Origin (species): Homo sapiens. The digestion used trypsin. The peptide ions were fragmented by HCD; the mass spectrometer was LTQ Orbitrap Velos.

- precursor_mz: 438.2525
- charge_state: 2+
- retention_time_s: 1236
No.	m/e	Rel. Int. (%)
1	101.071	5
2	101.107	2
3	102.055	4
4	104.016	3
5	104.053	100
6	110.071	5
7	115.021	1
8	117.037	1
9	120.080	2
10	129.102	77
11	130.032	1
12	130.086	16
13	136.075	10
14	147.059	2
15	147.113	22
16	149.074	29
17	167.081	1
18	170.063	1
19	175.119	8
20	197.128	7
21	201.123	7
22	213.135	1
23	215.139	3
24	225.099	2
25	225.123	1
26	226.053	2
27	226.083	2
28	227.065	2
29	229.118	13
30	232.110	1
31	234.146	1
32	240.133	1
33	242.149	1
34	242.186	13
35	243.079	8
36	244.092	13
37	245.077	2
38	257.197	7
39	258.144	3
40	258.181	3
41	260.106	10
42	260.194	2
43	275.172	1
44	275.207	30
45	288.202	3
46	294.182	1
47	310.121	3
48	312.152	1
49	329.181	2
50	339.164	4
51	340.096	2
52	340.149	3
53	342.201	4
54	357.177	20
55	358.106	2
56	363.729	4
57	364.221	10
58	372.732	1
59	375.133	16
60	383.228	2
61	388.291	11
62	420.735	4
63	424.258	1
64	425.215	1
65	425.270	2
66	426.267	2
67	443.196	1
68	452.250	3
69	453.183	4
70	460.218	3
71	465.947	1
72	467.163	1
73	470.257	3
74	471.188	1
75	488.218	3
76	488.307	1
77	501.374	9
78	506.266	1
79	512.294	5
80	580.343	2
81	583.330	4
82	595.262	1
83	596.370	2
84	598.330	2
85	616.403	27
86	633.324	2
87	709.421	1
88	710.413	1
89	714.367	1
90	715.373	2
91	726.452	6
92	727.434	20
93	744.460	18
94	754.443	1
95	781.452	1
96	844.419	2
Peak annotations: 147.11 is y1 +K, 275.21 is y2 +K, 388.29 is y3 +L, 501.37 is y4 +L, 616.40 is y5 +D, 744.46 is y6 +Q, 372.73 is y6^2+, 260.11 is b2 +MQ, 375.13 is b3 +D, 488.22 is b4 +L, 129.10 is y1-18, 130.09 is y1-17, 257.20 is y2-18, 258.18 is y2-17, 726.45 is y6-18, 727.43 is y6-17, 363.73 is y6-18^2+, 364.22 is y6-17^2+, 243.08 is b2-17, 358.11 is b3-17, 471.19 is b4-17, 232.11 is a2, 460.22 is a4, 201.12 is internal DL-28, 229.12 is internal DL, 242.19 is internal LK, 244.09 is internal QD, 342.20 is internal DLL, 357.18 is internal QDL, 470.26 is internal QDLL, 101.07 is Q immonium, 101.11 is K immonium, 104.05 is M immonium
Match: MQDLLKK 99%
PTMs: none
Calculated monoisotopic mass: 874.4946 Da
Error: -4.8 ppm
Share of listed intensity explained: 74%
Bond coverage: 6 of 6
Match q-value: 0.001
Measured neutral mass: 874.490 Da
Residues whose order the peaks leave open: none